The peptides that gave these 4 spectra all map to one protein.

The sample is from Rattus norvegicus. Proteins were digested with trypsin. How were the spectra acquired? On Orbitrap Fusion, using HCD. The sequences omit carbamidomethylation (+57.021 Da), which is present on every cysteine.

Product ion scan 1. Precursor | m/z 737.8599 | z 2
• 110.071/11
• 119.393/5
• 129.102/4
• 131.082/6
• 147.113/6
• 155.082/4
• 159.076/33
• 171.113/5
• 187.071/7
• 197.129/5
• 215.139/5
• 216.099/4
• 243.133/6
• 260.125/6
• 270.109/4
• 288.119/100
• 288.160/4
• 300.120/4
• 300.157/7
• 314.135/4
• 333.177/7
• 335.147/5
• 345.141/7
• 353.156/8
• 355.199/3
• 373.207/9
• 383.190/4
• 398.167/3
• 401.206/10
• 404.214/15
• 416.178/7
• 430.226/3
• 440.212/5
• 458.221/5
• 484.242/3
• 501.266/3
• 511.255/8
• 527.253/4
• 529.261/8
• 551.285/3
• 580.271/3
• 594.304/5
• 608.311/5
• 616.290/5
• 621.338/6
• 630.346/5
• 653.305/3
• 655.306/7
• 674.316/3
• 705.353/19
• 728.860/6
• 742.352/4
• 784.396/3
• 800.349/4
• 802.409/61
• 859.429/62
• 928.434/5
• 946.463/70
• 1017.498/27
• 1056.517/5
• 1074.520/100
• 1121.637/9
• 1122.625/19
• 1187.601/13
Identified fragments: 129.102 -> y1-H2O+; 131.082 -> a2+; 147.113 -> y1+; 155.082 -> int. GP; 159.076 -> b2+; 171.113 -> int. IG; 187.071 -> int. GE; 215.139 -> int. EI-CO; 216.099 -> int. GAS; 243.133 -> int. EI; 260.125 -> a3+; 270.109 -> b3-H2O+; 288.119 -> b3+; 300.157 -> int. GEI; 333.177 -> y3+; 373.207 -> a4+; 383.190 -> b4-H2O+; 401.206 -> b4+; 404.214 -> y4+; 440.212 -> b5-H2O+; 458.221 -> b5+; 501.266 -> a6+; 511.255 -> b6-H2O+; 529.261 -> b6+; 551.285 -> y5+; 594.304 -> y13++; 608.311 -> y6+; 616.290 -> b7+; 655.306 -> b8-H2O+; 705.353 -> y7+; 728.860 -> prec-H2O++; 784.396 -> y8-H2O+; 802.409 -> y8+; 859.429 -> y9+; 946.463 -> y10+; 1017.498 -> y11+; 1056.517 -> y12-H2O+; 1074.520 -> y12+; 1187.601 -> y13+
Leading candidate: TGEIGASGPPGFAGEK
Confidence in the match: very high
Competing matches: none

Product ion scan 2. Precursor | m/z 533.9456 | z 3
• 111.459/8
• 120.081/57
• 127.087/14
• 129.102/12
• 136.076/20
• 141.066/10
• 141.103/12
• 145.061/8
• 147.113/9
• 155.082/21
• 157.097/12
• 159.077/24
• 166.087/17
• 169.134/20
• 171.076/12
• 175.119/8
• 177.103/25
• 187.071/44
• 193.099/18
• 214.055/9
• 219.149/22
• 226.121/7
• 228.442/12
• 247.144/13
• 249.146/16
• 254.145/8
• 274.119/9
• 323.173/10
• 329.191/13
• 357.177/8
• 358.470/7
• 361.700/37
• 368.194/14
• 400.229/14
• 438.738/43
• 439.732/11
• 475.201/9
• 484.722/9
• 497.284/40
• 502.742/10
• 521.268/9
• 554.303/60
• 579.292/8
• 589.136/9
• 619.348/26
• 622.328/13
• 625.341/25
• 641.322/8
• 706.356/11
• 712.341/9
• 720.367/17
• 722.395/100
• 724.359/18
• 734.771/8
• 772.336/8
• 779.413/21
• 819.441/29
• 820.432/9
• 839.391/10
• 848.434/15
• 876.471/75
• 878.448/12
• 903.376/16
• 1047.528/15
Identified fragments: 127.087 -> int. GP-CO; 129.102 -> int. VG-CO; 155.082 -> int. GP; 157.097 -> int. VG; 159.077 -> a2+; 175.119 -> y1+; 187.071 -> b2+; 226.121 -> int. GPA; 249.146 -> y5++; 323.173 -> int. PGPA; 329.191 -> y3+; 357.177 -> b4+; 361.700 -> y8++; 368.194 -> int. PVGN; 400.229 -> y4+; 438.738 -> y10++; 497.284 -> y5+; 554.303 -> y6+; 622.328 -> y14++; 625.341 -> y7+; 706.356 -> b8-H2O+; 722.395 -> y8+; 724.359 -> b8+; 779.413 -> y9+; 876.471 -> y10+; 878.448 -> b10+; 1047.528 -> y12+
Leading candidate: GELGPVGNPGPAGPAGPR
Confidence in the match: very high
Competing matches: none

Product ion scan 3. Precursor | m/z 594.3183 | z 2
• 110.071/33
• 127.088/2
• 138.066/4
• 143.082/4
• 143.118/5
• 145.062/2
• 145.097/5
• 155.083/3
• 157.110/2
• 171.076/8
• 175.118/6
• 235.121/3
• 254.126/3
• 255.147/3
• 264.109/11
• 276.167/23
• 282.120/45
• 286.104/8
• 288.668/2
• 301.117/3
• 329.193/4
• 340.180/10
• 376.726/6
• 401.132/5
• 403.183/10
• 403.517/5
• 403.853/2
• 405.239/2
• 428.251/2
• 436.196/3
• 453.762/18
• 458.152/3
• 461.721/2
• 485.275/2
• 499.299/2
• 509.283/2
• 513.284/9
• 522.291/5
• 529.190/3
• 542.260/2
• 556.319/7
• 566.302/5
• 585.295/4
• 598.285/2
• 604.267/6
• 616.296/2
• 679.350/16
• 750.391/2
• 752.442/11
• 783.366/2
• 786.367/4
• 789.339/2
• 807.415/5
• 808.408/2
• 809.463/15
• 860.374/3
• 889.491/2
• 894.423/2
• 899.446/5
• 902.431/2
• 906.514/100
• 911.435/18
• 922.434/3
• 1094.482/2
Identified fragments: 110.071 -> immonium H; 127.088 -> int. PG-CO; 145.062 -> b2+; 155.083 -> int. PG; 157.110 -> y1-H2O+; 175.118 -> y1+; 235.121 -> int. HP; 254.126 -> a3+; 264.109 -> b3-H2O+; 282.120 -> b3+; 376.726 -> y8++; 405.239 -> y9++; 436.196 -> b5+; 453.762 -> y10++; 499.299 -> y5+; 522.291 -> y11++; 556.319 -> y6+; 752.442 -> y8+; 809.463 -> y9+; 889.491 -> y10-NH3+; 906.514 -> y10+
Leading candidate: SGHPGPVGPAGVR
Confidence in the match: very high
Competing matches: none

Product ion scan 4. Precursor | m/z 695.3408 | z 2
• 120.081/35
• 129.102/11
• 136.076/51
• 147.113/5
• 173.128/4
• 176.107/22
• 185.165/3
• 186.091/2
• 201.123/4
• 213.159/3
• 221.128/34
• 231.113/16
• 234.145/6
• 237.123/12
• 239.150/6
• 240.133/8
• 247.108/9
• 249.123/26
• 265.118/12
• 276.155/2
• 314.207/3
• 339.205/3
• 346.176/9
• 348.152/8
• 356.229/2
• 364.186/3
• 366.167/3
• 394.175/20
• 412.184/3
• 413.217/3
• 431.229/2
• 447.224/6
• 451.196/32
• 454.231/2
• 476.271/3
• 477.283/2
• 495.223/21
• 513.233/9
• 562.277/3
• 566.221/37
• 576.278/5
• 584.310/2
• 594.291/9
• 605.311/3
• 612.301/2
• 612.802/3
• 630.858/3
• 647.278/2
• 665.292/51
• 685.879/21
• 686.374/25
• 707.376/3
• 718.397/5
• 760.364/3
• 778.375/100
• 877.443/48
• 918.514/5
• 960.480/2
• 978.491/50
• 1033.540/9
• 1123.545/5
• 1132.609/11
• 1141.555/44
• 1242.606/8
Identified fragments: 120.081 -> immonium F; 129.102 -> y1-H2O+; 136.076 -> immonium Y; 147.113 -> y1+; 173.128 -> int. TV-CO; 185.165 -> int. VL-CO; 201.123 -> int. TV; 213.159 -> int. VL; 221.128 -> a2+; 231.113 -> b2-H2O+; 234.145 -> y2+; 237.123 -> int. TY-CO; 247.108 -> int. TY-H2O; 249.123 -> b2+; 265.118 -> int. TY; 314.207 -> int. TVL; 346.176 -> int. YTV-H2O; 348.152 -> int. TYT-H2O; 364.186 -> int. YTV; 366.167 -> int. TYT; 394.175 -> y3+; 412.184 -> b3+; 451.196 -> y4+; 495.223 -> b4-H2O+; 513.233 -> b4+; 562.277 -> y10-H2O++; 566.221 -> y5+; 584.310 -> a5+; 594.291 -> b5-H2O+; 612.301 -> b5+; 612.802 -> y11-H2O++; 647.278 -> y6-H2O+; 665.292 -> y6+; 707.376 -> b6-H2O+; 760.364 -> y7-H2O+; 778.375 -> y7+; 877.443 -> y8+; 960.480 -> y9-H2O+; 978.491 -> y9+; 1123.545 -> y10-H2O+; 1141.555 -> y10+; 1242.606 -> y11+
Leading candidate: FTYTVLVDGCSK
Confidence in the match: very high
Competing matches: none

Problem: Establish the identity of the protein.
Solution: Collagen alpha-2(I) chain (Col1a2, P02466).

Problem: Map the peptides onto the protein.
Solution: GELGPVGNPGPAGPAGPR (271-288), TGEIGASGPPGFAGEK (837-852), SGHPGPVGPAGVR (1074-1086), FTYTVLVDGCSK (1314-1325).

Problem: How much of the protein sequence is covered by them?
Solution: Coverage by residue: 59 of 1372 (4%).